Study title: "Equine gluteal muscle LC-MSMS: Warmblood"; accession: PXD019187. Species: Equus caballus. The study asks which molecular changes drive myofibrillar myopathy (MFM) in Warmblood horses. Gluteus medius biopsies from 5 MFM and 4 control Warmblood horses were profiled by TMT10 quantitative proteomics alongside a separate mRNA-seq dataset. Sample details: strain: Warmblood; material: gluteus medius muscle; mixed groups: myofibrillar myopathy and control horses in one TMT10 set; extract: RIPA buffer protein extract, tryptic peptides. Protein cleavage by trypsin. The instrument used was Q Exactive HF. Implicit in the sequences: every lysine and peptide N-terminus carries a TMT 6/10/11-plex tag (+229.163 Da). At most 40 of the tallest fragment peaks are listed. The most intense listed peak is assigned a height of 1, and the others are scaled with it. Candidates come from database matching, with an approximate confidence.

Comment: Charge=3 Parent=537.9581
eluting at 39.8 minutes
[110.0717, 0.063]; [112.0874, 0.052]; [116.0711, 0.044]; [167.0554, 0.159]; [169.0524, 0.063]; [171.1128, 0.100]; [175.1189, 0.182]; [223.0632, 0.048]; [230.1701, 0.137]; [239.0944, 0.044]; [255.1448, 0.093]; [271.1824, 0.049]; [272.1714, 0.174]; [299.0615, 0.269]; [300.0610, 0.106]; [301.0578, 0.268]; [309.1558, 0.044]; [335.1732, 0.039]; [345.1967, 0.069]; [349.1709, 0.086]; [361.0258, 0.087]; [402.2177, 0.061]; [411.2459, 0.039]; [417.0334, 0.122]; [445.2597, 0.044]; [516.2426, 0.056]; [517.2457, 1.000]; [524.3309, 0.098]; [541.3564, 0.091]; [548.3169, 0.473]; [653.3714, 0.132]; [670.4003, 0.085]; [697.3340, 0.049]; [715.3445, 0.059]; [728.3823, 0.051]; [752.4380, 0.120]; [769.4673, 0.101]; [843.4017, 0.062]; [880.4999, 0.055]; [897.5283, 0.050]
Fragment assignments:
175.12: y1
272.17: y2
541.36: y4
271.18: y4(2+)
670.40: y5
769.47: y6
897.53: y7
548.32: y9(2+)
345.20: b1
402.22: b2
517.25: b3
715.34: b5
843.40: b6
255.14: y2-NH3
411.25: y3-NH3
524.33: y4-NH3
653.37: y5-NH3
752.44: y6-NH3
880.50: y7-NH3
697.33: b5-H2O
112.09: Imm-R-NH3
230.17: intact tag
Candidates, best first:
1. DGDPTQVELRPR: secure
Modifications: only the fixed ones | Chemical formula: C65[13C]4H115N20[15N]O23 | Theoretical neutral mass: 1610.8579 Da | Mass error: -3.4 ppm | Explained intensity: 66% | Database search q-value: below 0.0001 | Observed mass: 1610.852 Da | Order taken from the database: P4-T5, L9-R10